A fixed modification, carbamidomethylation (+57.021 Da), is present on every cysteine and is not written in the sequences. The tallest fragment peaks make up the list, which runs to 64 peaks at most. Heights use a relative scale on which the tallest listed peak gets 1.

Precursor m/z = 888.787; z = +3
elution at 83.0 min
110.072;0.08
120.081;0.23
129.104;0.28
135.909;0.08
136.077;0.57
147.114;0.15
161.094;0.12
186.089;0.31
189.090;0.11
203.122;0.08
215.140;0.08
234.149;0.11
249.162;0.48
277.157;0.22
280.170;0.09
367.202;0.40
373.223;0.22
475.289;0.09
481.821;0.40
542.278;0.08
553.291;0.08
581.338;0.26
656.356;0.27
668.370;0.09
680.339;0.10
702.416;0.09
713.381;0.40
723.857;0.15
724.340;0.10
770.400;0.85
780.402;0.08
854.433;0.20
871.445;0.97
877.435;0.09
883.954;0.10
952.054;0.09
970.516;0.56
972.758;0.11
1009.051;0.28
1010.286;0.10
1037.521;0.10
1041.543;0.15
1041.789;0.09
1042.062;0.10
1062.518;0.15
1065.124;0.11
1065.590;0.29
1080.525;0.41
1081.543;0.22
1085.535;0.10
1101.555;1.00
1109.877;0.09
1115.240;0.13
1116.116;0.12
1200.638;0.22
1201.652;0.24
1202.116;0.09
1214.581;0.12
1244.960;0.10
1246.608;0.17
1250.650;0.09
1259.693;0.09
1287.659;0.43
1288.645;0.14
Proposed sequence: [Acetyl]-LTGPGLSEGPEPSISVMVTGGPWPTR [99%]
PTMs: acetylation on the N-terminus
Monoisotopic mass: 2663.3265 Da
Explained intensity: 45%
Cleavages seen: 13 of 25
Source protein: Marginal zone B- and B1-cell-specific protein (MZB1, Q8WU39)
Precursor neutral mass: 2663.339 Da
Order taken from the database: L1-L6, E8-G9, P10-E11, P12-I14, P22-W23, P24-R26
Ion assignments: 1101.56 [y10] | 871.45 [y8] | 770.40 [y7] | 970.52 [y9] | 1287.66 [y12] | 1080.53 [b11] | 713.38 [y6] | 656.36 [y5] | 581.34 [b6] | 373.22 [y3] | 1200.64 [y11] | 854.43 [b9] | 1246.61 [b13-H2O] | 1062.52 [b11-H2O] | 668.37 [b7] | 542.28 [y4-NH3]

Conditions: Source species: Homo sapiens. The enzyme used for digestion was trypsin. MS/MS fragmentation: HCD.